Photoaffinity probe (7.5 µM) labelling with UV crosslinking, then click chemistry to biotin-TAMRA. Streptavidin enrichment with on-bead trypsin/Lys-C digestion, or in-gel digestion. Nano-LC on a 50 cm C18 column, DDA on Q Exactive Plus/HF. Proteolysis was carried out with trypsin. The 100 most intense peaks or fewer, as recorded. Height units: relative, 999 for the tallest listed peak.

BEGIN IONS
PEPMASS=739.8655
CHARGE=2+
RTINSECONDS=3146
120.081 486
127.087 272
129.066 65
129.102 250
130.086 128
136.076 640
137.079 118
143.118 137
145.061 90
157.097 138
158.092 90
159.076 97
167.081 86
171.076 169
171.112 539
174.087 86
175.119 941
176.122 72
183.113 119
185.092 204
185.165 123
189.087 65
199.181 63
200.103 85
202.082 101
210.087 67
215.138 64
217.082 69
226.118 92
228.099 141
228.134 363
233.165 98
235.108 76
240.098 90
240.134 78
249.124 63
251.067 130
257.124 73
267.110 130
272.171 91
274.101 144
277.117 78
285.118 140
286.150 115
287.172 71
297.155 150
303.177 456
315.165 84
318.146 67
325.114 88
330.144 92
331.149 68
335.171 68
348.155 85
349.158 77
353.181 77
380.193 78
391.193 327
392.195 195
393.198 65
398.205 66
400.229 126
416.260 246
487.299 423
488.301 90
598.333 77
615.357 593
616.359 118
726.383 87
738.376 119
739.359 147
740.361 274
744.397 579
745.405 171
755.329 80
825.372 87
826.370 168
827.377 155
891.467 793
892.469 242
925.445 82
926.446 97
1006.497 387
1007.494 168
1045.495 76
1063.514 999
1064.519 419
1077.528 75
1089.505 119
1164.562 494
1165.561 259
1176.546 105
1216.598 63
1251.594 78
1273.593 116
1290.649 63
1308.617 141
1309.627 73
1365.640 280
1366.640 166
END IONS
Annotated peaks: 120.081: imm(F); 143.118: a2; 145.061: int. GS; 158.092: y1-NH3; 159.076: int. TG; 171.076: int. ST-H2O; 171.112: b2; 175.119: y1; 176.122: y1 isotope; 189.087: int. ST; 200.103: int. QA; 202.082: int. GGS; 228.134: b3; 249.124: int. FE-CO; 274.101: int. TGD; 277.117: int. FE; 286.150: y2-NH3; 287.172: a4; 297.155: b4-H2O; 303.177: y2; 315.165: b4; 398.205: b5-H2O; 416.260: y3; 487.299: y4; 488.301: y4 isotope; 598.333: y5-NH3; 615.357: y5; 616.359: y5 isotope; 726.383: y6-H2O; 744.397: y6; 745.405: y6 isotope; 891.467: y7; 892.469: y7 isotope; 1006.497: y8; 1007.494: y8 isotope; 1045.495: y9-H2O; 1063.514: y9; 1064.519: y9 isotope; 1164.562: y10; 1165.561: y10 isotope; 1176.546: b12; 1251.594: y11; 1308.617: y12; 1309.627: y12 isotope; 1365.640: y13; 1366.640: y13 isotope
Candidate: LGGSTGDFEQAIQR
Confidence: confident
Modifications: none | Chemical formula: C62H99N19O23 | Intensity explained: 63% | Bond coverage: 13 of 13 | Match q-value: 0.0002 | Order not fixed by the main ion series: none